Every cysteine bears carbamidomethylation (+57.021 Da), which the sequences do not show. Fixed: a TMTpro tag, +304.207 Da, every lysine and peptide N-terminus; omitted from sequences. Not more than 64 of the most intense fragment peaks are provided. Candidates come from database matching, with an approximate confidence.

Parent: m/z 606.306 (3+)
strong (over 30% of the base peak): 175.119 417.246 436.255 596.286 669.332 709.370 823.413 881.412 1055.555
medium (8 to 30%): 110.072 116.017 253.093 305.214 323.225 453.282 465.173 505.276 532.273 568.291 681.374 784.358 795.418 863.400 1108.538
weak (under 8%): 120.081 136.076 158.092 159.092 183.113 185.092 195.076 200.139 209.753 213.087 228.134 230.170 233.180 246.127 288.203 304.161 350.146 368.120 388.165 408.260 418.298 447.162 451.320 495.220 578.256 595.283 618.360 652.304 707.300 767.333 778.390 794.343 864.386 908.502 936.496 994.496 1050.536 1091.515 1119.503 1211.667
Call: MCINLPDHDLER
Assignment confidence: confident, 99%
Modifications: only the fixed ones; Explained intensity: 82%; Bonds covered: 11 of 11; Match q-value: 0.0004; Source protein: Cytochrome b-c1 complex subunit 1, mitochondrial (LOC103055348, A0A9F2MWI5); Protein positions: 380-391; Organism: Python bivittatus; Precursor neutral mass: 1815.896 Da
Peak identities: 881.412 is y7; 596.286 is b2; 669.332 is y5; 823.413 is b4; 436.255 is b1; 709.370 is b3; 175.119 is y1; 417.246 is y3; 110.072 is H immonium; 784.358 is y6; 532.273 is y4; 681.374 is a3; 568.291 is a2; 305.214 is tag ion; 863.400 is y7-H2O; 465.173 is internal PDHD; 253.093 is internal DH; 795.418 is a4; 1108.538 is y9; 994.496 is y8; 578.256 is internal PDHDL; 228.134 is internal IN; 707.300 is internal PDHDLE; 936.496 is b5; 864.386 is y7-NH3; 408.260 is a1; 200.139 is internal IN-CO; 158.092 is y1-NH3; 350.146 is internal PDH; 652.304 is y5-NH3; 304.161 is y2; 908.502 is a5; 388.165 is internal CIN; 368.120 is internal DHD; 213.087 is internal PD; 1091.515 is y9-NH3; 185.092 is internal PD-CO; 495.220 is internal HDLE; 767.333 is y6-NH3

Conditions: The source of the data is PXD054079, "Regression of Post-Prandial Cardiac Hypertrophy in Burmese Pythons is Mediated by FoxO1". The sample comes from Python bivittatus. Sample conditions: material: heart ventricle tissue; mixed: pooled feeding timepoints (TMT multiplex). The enzyme used for digestion was trypsin. Data acquired on Q Exactive HF-X. Multiply charged fragments may be listed at their singly charged m/z, since the data were charge-deconvoluted.